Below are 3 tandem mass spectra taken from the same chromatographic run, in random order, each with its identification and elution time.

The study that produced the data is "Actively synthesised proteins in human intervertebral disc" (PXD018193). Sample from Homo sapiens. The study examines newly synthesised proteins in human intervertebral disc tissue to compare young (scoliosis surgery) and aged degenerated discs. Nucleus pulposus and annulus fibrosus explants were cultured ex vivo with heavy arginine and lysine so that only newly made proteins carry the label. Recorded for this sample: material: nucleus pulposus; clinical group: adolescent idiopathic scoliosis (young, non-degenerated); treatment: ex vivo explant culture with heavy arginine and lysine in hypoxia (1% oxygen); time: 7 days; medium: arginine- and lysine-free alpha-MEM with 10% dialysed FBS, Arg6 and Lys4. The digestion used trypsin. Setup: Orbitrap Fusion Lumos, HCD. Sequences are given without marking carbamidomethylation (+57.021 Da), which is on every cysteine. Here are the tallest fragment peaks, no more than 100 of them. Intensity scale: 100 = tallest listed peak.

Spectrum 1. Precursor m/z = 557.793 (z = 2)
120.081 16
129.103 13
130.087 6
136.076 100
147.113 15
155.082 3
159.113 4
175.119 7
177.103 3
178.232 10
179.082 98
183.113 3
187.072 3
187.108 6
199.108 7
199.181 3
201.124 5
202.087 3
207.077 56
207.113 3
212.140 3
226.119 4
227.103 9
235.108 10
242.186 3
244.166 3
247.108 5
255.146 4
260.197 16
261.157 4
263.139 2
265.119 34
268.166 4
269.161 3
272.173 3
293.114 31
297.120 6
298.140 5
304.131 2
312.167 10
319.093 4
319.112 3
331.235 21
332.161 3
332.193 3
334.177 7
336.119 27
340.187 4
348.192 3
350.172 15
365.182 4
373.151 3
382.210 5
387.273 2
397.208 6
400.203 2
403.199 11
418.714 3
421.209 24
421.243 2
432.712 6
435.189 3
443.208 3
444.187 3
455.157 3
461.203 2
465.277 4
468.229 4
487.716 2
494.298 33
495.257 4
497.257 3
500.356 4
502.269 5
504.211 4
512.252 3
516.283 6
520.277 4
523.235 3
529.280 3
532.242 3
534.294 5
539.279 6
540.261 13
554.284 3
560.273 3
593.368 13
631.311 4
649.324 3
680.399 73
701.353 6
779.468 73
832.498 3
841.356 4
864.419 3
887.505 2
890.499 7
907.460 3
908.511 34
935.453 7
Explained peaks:
y(1) +K 147.113
y(2) +L 260.197
y(3) +A 331.235
y(4) +Y 494.298
y(5) +V 593.368
y(6) +S 680.399
y(7) +V 779.468
y(8) +E 908.511
b(1) +(+43.01)-Y 207.077
b(2) +E 336.119
b(3) +V 435.189
y(1)-H2O 129.103
y(1)-NH3 130.087
y(2)-H2O 242.186
y(6)-NH3^2 332.193
y(8)-H2O 890.499
b(4)-H2O 504.211
a(1) 179.082
internal-VS-CO 159.113
internal-VS 187.108
internal-YA-CO 207.113
internal-YA 235.108
internal-VY 263.139
internal-SVY-H2O 332.161
internal-VYA 334.177
internal-YAL 348.192
internal-SVY 350.172
internal-SVYA 421.209
immonium Y 136.076
Peptide candidates:
1) (+43.01)-YEVSVYALK (fairly confident)
Retention time: 92.1 min

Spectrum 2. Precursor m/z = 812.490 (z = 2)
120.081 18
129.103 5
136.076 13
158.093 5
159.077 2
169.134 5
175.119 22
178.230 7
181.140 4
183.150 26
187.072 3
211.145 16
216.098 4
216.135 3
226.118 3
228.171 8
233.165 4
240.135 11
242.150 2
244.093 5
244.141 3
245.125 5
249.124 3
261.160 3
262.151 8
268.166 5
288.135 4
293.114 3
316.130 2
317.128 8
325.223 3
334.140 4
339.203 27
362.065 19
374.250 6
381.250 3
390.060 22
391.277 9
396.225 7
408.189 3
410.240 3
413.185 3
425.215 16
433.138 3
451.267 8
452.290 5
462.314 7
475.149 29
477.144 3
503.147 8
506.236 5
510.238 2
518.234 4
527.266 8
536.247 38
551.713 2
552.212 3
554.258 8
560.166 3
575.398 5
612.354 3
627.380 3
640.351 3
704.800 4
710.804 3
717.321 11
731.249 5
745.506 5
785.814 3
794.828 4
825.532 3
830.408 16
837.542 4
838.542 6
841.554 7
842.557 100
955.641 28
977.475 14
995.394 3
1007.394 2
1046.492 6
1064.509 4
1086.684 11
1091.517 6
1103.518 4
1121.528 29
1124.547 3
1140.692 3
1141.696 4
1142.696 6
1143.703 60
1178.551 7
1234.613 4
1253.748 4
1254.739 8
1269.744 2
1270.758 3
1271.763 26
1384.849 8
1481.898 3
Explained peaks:
y(1) +R(+6.02) 181.140
y(3) +PL 391.277
y(4) +A 462.314
y(5) +L 575.398
y(7) +GL 745.506
y(8) +P 842.557
y(9) +L 955.641
y(10) +M 1086.684
y(11) +G 1143.703
y(12) +Q 1271.763
y(13) +L 1384.849
y(14) +P 1481.898
b(3) +AAP 240.135
y(3)-NH3 374.250
y(8)-NH3 825.532
y(12)-NH3 1254.739
internal-LPG 268.166
internal-QGM 317.128
internal-PLQ 339.203
internal-LPGL 381.250
internal-PLQG 396.225
internal-APLQ 410.240
internal-PGLLA 452.290
internal-PLQGM 527.266
internal-PLQGML 640.351
Peptide candidates:
1) AAPLQGMLPGLLAPLR(+6.02) (confident)
Retention time: 136.4 min

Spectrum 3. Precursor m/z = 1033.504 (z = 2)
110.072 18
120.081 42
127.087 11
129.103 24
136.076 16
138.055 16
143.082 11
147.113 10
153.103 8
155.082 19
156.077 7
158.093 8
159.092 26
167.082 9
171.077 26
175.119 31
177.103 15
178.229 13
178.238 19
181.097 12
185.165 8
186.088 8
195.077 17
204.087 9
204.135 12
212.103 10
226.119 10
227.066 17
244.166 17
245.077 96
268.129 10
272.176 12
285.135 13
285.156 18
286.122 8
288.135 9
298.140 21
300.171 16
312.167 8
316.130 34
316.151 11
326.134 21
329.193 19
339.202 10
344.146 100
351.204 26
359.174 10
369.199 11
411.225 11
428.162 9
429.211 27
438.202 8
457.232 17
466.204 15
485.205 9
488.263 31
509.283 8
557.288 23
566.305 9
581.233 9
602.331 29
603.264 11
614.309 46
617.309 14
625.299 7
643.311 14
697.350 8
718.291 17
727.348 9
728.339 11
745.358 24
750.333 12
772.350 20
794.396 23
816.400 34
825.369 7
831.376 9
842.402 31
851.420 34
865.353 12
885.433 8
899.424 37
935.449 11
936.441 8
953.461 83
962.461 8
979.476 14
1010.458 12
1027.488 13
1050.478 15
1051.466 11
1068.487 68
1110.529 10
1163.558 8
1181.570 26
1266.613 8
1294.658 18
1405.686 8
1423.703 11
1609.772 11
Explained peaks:
y(1) +K 147.113
y(2) +G 204.135
y(3) +F 351.204
y(4) +H 488.263
y(5) +E 617.309
y(6) +Q 745.358
y(7) +A 816.400
y(8) +H 953.461
y(9) +N(+0.98) 1068.487
y(10) +L 1181.570
y(11) +L 1294.658
y(12) +E 1423.703
y(13) +W 1609.772
b(2) +ED 245.077
b(3) +V 344.146
b(4) +I 457.232
b(5) +W 643.311
b(6) +E 772.350
b(7) +L 885.433
y(1)-H2O 129.103
y(6)-H2O 727.348
y(6)-NH3 728.339
y(8)-H2O 935.449
y(8)-NH3 936.441
y(9)-H2O 1050.478
y(9)-NH3 1051.466
y(10)-H2O 1163.558
y(12)-H2O 1405.686
b(2)-H2O 227.066
b(3)-H2O 326.134
b(5)-H2O 625.299
a(3) 316.151
internal-IW-CO 272.176
internal-HF 285.135
internal-WE-CO 288.135
internal-IW 300.171
internal-WE 316.130
internal-IWE 429.211
internal-HAQE 466.204
immonium H 110.072
immonium F 120.081
immonium W 159.092
Peptide candidates:
1) EDVIWELLN(+0.98)HAQEHFGK (confident)
Retention time: 103.9 min